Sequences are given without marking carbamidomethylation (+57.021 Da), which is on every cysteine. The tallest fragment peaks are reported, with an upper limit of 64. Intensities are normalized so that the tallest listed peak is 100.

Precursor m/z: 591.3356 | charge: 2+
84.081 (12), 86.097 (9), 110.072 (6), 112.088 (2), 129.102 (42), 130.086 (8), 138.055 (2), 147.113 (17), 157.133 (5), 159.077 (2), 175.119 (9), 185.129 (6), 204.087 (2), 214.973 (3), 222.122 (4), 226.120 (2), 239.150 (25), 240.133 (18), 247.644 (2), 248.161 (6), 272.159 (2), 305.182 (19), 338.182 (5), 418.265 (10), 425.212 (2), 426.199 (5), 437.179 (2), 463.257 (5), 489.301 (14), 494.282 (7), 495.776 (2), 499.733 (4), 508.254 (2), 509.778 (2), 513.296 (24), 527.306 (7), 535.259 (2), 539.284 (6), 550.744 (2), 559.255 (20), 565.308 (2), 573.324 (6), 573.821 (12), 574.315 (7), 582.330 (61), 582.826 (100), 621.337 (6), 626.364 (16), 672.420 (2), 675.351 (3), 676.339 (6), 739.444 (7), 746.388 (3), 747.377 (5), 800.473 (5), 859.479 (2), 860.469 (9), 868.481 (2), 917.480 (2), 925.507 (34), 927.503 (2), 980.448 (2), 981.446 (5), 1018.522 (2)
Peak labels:
m/z 147.113: y_1 +K
m/z 248.161: y_2 +T
m/z 305.182: y_3 +G
m/z 418.265: y_4 +I
m/z 489.301: y_5 +A
m/z 626.364: y_6 +H
m/z 739.444: y_7 +L
m/z 868.481: y_8 +E
m/z 925.507: y_9 +G
m/z 463.257: y_9²⁺
m/z 527.306: y_10²⁺ +K
m/z 129.102: y_1-H2O
m/z 130.086: y_1-NH3
m/z 239.150: b_2-H2O
m/z 240.133: b_2-NH3
m/z 425.212: b_4-H2O
m/z 426.199: b_4-NH3
m/z 539.284: b_5-NH3
m/z 675.351: b_6-H2O
m/z 676.339: b_6-NH3
m/z 338.182: b_6-H2O²⁺
m/z 746.388: b_7-H2O
m/z 747.377: b_7-NH3
m/z 859.479: b_8-H2O
m/z 860.469: b_8-NH3
m/z 917.480: b_9-NH3
m/z 1018.522: b_10-NH3
m/z 582.330: parent-H2O²⁺
m/z 582.826: parent-NH3²⁺
m/z 157.133: internal AI-CO
m/z 159.077: internal GT
m/z 185.129: internal AI
m/z 272.159: internal IGT
m/z 84.081: K-NH3 immonium
m/z 86.097: L/I immonium
m/z 110.072: H immonium
Candidates: {"QKGELHAIGTK": "99%"}
Mods: none | Formula: C51H88N16O16 | Theoretical neutral mass: 1180.6564 Da | Precursor mass error: +0.2 ppm | Explained intensity: 77% | Bond coverage: 10 of 10 | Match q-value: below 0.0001 | Precursor neutral mass: 1180.657 Da

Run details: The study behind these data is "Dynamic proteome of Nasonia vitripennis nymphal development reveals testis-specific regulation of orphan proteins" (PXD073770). Sample from Nasonia vitripennis. The enzyme used for digestion was trypsin. Instrument for these spectra: Q Exactive HF.